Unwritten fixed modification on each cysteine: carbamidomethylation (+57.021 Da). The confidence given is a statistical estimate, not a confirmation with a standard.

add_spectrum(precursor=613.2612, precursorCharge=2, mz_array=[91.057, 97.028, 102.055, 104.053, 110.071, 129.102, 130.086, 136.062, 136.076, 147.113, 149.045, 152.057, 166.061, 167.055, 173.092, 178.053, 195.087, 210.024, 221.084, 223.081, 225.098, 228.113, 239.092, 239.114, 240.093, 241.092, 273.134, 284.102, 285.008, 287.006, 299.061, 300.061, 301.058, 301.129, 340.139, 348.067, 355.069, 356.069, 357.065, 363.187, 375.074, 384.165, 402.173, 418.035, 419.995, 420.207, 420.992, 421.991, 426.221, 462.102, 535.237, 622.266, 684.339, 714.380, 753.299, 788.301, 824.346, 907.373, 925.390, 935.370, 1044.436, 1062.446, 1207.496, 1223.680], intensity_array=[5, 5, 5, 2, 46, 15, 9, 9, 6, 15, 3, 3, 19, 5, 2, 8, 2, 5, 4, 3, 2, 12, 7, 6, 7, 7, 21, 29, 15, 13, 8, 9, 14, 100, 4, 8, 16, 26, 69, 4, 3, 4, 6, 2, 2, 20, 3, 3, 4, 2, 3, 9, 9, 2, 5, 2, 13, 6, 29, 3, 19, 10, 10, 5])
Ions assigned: 147.113 y_1+ +K; 363.187 y_3+ +SE; 420.207 y_4+ +G; 535.237 y_5+ +D; 622.266 y_6+ +S; 753.299 y_7+ +M; 824.346 y_8+ +A; 925.390 y_9+ +T; 1062.446 y_10+ +H; 301.129 b_2+ +YH; 402.173 b_3+ +T; 129.102 y_1-H2O+; 130.086 y_1-NH3+; 907.373 y_9-H2O+; 1044.436 y_10-H2O+; 384.165 b_3-H2O+; 788.301 b_7-H2O+; 273.134 a_2+; 173.092 int(TA); 239.114 int(HT); 102.055 immonium E; 104.053 immonium M; 110.071 immonium H; 136.076 immonium Y
Candidates, best first:
1) YHTAMSDGSEK: 99%
Modifications: none; Calculated mass: 1224.5081 Da; Error: -0.2 ppm; Cleavages seen: 9 of 10

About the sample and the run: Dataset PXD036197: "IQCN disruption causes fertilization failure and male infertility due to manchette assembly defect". The sample derives from Mus musculus. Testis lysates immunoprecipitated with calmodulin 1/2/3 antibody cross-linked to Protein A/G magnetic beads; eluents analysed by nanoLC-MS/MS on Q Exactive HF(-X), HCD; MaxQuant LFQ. Sample conditions: strain: C57BL/6J; material: testis; time: 8 weeks of age; extract: calmodulin immunoprecipitation eluate. Cleavage enzyme: trypsin. The data come from Q Exactive HF. The peak lists were processed by MaxQuant, which moves fragments of known charge to their 1+ m/z.